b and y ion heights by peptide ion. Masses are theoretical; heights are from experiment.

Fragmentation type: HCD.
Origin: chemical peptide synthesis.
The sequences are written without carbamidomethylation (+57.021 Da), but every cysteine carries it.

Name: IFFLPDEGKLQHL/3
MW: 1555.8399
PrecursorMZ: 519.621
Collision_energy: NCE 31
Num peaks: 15
132.102 10 y1
261.160 270 b2
269.161 80 y2
397.219 10 y3
408.228 70 b3
412.735 20 y7^2
470.248 20 y8^2
518.775 999 y9^2
575.317 160 y10^2
648.851 70 y11^2
695.420 50 y6
722.385 40 y12^2
824.462 60 y7
939.489 50 y8
1036.542 270 y9

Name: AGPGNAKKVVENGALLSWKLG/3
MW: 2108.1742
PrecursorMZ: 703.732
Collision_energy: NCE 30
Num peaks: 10
189.123 333 y2
226.119 333 b3
317.218 333 y3
583.320 500 b12^2
590.330 333 y5
647.349 333 b14^2
703.891 999 b15^2
803.949 500 b17^2
816.498 333 y7
896.989 166 b18^2

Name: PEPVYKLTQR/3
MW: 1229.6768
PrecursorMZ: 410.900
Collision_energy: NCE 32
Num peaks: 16
175.119 210 y1
227.103 559 b2
259.158 10 y4^2
303.178 120 y2
323.206 100 y5^2
324.155 100 b3
404.225 679 y3
404.737 210 y6^2
423.224 140 b4
454.272 150 y7^2
502.798 519 y8^2
517.309 999 y4
586.287 40 b5
645.404 519 y5
808.468 909 y6
907.536 200 y7

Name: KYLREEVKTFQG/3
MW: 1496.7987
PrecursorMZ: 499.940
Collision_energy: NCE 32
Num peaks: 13
204.098 228 y2
292.166 29 b2
351.166 57 y3
410.222 29 b6^2
459.756 257 b7^2
523.803 114 b8^2
574.327 143 b9^2
580.309 86 y5
603.828 371 y10^2
647.861 114 b10^2
685.359 999 y11^2
819.436 57 b6
918.504 200 b7

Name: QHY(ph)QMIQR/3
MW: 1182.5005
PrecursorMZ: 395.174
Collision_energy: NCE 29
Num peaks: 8
175.119 460 y1
255.081 90 b3^2
303.178 999 y2
416.262 809 y3
509.154 360 b3
547.302 250 y4
637.213 80 b4
675.361 100 y5